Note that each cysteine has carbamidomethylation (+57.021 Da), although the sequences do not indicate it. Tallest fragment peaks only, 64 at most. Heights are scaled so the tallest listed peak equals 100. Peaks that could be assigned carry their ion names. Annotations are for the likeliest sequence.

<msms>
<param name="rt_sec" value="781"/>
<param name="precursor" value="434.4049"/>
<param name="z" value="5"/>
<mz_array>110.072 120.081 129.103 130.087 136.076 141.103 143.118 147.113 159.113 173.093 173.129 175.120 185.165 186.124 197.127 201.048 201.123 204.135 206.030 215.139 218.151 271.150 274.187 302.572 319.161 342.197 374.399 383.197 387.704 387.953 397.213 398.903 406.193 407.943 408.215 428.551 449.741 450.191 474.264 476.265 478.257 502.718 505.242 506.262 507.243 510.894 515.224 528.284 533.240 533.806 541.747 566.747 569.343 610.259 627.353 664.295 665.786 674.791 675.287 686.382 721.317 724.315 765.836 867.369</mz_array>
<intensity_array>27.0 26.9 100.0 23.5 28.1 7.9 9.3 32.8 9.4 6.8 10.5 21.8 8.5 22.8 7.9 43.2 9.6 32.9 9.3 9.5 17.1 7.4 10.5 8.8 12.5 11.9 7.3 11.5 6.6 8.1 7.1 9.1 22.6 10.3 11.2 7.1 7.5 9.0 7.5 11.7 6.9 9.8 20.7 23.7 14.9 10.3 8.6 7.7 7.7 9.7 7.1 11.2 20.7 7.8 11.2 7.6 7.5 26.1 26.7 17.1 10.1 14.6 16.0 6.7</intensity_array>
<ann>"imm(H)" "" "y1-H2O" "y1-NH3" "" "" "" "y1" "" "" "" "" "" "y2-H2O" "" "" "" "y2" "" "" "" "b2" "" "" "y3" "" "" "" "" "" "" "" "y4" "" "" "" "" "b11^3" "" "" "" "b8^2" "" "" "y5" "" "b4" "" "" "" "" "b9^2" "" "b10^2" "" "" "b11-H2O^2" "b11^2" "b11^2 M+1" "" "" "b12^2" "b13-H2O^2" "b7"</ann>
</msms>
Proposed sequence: RNEDNTHHQSEVTLTSDGK
Confidence in the match: firm
Modifications: none | Error: -0.4 ppm | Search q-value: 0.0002 | Residues whose order the peaks leave open: R1-N2, E3-D4, N5-H7, T13-L14

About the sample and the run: This one is from Tenebrio molitor. The study profiles the proteomes of adult yellow mealworm gonads to follow reproductive ageing. Ovaries and testes were taken from one eclosion cohort at 1, 20 and 50 days after eclosion: newly emerged adults, peak oviposition and post-peak. Recorded for this sample: material: ovary; time: 1 days post-eclosion. The protein sample was treated with trypsin for digestion. How were the spectra acquired? On Q Exactive HF, using HCD.